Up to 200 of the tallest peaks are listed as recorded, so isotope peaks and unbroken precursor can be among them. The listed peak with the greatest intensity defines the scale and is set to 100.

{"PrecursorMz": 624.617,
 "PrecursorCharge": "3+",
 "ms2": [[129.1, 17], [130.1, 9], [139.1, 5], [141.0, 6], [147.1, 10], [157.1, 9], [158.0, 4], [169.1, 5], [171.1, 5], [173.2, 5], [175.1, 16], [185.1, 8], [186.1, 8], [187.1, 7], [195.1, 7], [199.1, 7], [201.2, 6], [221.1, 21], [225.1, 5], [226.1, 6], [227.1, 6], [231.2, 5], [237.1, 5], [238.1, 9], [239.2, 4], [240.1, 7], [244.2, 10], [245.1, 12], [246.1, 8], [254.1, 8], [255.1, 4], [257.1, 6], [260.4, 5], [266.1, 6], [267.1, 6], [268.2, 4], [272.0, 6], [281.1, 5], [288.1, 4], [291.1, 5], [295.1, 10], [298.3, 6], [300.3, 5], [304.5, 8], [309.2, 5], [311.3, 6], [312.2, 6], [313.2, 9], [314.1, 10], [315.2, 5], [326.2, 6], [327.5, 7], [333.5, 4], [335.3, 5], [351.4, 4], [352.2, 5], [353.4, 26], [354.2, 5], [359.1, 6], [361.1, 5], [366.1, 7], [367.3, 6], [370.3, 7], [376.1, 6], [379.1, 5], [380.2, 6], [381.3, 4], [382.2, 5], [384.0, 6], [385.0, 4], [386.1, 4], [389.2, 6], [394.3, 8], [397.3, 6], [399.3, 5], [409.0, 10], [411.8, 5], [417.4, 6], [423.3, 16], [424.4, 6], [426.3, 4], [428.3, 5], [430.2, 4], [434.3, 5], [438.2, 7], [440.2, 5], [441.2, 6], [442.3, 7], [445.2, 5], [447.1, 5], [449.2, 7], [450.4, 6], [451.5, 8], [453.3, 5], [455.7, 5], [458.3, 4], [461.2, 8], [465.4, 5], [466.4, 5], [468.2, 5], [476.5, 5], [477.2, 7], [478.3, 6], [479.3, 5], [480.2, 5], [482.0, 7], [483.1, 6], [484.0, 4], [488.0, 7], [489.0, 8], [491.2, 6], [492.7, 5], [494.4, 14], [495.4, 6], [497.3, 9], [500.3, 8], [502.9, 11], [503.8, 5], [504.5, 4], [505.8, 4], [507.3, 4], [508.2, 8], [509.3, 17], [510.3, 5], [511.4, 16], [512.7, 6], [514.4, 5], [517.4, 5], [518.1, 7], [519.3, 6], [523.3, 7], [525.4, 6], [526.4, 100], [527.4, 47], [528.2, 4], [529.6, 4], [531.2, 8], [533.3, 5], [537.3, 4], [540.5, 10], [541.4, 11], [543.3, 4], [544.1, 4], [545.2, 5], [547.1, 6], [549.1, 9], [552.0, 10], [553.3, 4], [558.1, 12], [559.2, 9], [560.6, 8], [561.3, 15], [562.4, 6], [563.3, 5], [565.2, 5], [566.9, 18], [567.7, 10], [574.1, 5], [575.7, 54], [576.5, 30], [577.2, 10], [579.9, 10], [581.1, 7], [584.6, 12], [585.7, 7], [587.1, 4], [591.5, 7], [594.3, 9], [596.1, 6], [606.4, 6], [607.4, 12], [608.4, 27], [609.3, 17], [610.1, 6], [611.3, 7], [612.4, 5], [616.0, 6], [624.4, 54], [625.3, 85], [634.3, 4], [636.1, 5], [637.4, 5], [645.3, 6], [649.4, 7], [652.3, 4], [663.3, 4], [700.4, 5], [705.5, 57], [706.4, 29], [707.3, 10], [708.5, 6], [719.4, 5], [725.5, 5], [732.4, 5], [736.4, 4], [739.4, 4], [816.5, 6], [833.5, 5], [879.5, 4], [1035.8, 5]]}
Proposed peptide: AGGAS(+79.97)PAASSTTQPPAQHR [toss-up]; or AGGASPAASST(+79.97)TQPPAQHR [long shot]; or AGGASPAASSTT(+79.97)QPPAQHR [long shot]; or AGGASPAASS(+79.97)TTQPPAQHR [long shot]
Same sequence; the site is what is uncertain.
Protein: Interferon regulatory factor 2-binding protein 1 (Irf2bp1, Q8R3Y8)
Taxon: Mus musculus
Peaks accounted for for the first candidate:
y1+ +R: 175.1
y2+ +H: 312.2
y5+ +PAQ: 608.4
y6+ +P: 705.5
y6++: 353.4
y13+++: 451.5
b2+ +AG: 129.1
b8+: 663.3
b13++: 584.6
y9-H2O++: 509.3
b5-H3PO4+: 326.2
b9-H3PO4+: 652.3
y1-H2O+ or y2++: 157.1
b6-H3PO4+ or y3-NH3+: 423.3
y4+ or b12-H2O++: 511.4
y6+ isotope: 706.4

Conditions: Biological source: Mus musculus. Instrument = Orbitrap Fusion Lumos. Fragment masses are of low resolution, good to about 0.5 m/z.